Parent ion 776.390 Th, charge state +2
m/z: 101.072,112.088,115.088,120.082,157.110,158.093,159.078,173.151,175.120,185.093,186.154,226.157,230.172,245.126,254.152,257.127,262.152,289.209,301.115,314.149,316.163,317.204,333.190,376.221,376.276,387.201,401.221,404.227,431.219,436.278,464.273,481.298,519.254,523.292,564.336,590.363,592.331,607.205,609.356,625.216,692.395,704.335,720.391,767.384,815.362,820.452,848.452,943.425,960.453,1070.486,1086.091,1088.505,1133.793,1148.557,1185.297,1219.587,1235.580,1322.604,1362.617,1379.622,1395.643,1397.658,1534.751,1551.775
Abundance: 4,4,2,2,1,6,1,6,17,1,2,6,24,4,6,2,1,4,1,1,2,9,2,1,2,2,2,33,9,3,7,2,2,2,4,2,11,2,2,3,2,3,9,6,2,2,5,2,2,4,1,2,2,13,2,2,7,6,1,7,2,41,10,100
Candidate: (+229.16)-SFQQQGQDAASR [very strong]
Mods: a TMT 6/10/11-plex tag on the N-terminus; Theoretical neutral mass: 1550.7640 Da; Explained intensity: 70%; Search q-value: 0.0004; Stretches of unproven order: G6-Q7
Fragment annotation: 101.07 [imm. Q], 112.09 [imm. R-NH3], 120.08 [imm. F], 157.11 [y1-H2O], 158.09 [y1-NH3], 175.12 [y1], 230.17 [cleaved tag], 245.13 [y2-NH3], 262.15 [y2], 289.21 [a1], 301.12 [GQD internal], 314.15 [QQG internal], 316.16 [y3-NH3], 317.20 [b1], 333.19 [y3], 387.20 [y4-NH3], 404.23 [y4], 436.28 [a2], 464.27 [b2], 519.25 [y5], 564.34 [a3], 592.33 [b3], 692.40 [a4], 704.34 [y7], 720.39 [b4], 767.38 [precursor-H2O++], 815.36 [y8-NH3], 820.45 [a5], 848.45 [b5], 943.43 [y9-NH3], 960.45 [y9], 1088.51 [y10], 1148.56 [b8], 1219.59 [b9], 1235.58 [y11], 1551.78 [precursor]

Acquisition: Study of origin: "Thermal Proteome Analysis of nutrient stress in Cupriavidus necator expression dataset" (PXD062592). Sample organism: Cupriavidus necator H16. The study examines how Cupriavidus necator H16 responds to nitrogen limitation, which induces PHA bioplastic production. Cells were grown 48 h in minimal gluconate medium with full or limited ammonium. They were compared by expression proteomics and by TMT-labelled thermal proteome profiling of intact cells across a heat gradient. Recorded for this sample: strain: H16; material: cells. The protein sample was treated with trypsin for digestion. Spectra from Q Exactive. Fragment peaks have been charge-reduced to 1+ wherever their charge could be determined.